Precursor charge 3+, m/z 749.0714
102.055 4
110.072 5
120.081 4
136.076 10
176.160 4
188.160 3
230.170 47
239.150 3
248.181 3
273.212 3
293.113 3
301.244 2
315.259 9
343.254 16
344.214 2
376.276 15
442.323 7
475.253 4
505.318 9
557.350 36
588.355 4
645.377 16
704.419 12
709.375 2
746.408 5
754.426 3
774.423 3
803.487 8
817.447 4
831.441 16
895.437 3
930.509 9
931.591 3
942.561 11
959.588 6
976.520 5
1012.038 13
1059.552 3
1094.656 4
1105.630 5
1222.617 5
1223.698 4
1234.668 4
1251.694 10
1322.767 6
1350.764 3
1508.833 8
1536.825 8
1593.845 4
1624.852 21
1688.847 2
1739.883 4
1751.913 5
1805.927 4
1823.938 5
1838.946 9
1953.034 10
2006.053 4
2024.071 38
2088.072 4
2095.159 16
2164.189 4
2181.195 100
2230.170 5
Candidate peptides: {"[TMT6plex]-LVDFVRYEVGEGM[Oxidation]EK[TMT6plex]": "very strong, 99%"}
Molecular formula: C95[13C]8H163N21[15N]2O30S; Matched intensity: 58%; Taxon: Staphylococcus aureus; Neutral mass: 2244.192 Da; Stretches of unproven order: Y7-E8, G10-E11
What each peak is: 230.170 whole tag, 557.350 b3, 1624.852 y12-CH4SO, 343.254 b1, 645.377 y4-CH4SO, 831.441 y6-CH4SO, 376.276 y1, 704.419 b4, 942.561 b6-NH3, 1251.694 b8, 136.076 imm Y, 505.318 y2, 1838.946 y14-CH4SO, 315.259 a1, 930.509 y7-CH4SO, 1508.833 a11, 803.487 b5, 1536.825 b11, 442.323 b2, 959.588 b6, 1322.767 a9, 1105.630 b7-NH3, 1222.617 y9-CH4SO, 1234.668 b8-NH3, 1739.883 y13-CH4SO, 102.055 imm E, 120.081 imm F, 1223.698 a8, 588.355 y3-CH4SO, 1805.927 b14-CH4SO, 1593.845 b12, 1059.552 y8-CH4SO, 774.423 y5-CH4SO, 895.437 y6, 931.591 a6, 1350.764 b9, 1688.847 y12, 709.375 y4

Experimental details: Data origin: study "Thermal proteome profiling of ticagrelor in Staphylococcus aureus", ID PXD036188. This one is from Staphylococcus aureus. Sample details: tmt mix: ticagrelor doses and temperatures (2D thermal proteome profiling). Proteins were proteolysed with trypsin. What were the spectra measured on? Q Exactive.